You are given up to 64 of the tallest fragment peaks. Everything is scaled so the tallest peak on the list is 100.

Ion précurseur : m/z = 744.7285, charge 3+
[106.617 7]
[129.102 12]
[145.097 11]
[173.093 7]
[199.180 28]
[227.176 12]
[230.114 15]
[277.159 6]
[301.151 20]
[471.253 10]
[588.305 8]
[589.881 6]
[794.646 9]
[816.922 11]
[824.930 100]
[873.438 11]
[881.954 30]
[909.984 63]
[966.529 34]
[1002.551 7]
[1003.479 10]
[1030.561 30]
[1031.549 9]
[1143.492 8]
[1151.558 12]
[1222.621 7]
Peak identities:
| m/z | ion |
|---|---|
| 588.305 | y12^2 |
| 824.930 | y16^2 |
| 909.984 | y18^2 |
| 966.529 | y19^2 |
| 1030.561 | y21^2 |
| 173.093 | b2 |
| 230.114 | b3 |
| 301.151 | b4 |
| 471.253 | b6 |
| 145.097 | a2 |
Proposed peptide: TAGAIGIPGYRPAGVFTAGTAQR
Posterior probability: 90%
Mods: none; Elemental formula: C99H158N30O29; Matched intensity: 62%; Cleavages seen: 7 of 22; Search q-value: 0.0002; Protein's organism: Eubacterium maltosivorans; Residues whose order the peaks leave open: T1-A2, P8-R11, P12-R23

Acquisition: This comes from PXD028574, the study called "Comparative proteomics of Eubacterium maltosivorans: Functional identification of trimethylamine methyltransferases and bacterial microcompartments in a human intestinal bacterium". The material is from Eubacterium maltosivorans. Cell pellets were sonicated, reduced (DTT), denatured (urea), alkylated (acrylamide), cleaned up by PAC on speedbeads, trypsin-digested overnight; peptides analysed by nanoLC-MS/MS on an Orbitrap Exploris 480. Enzyme: trypsin. The instrument in this experiment was Orbitrap Exploris 480; ions were fragmented by HCD.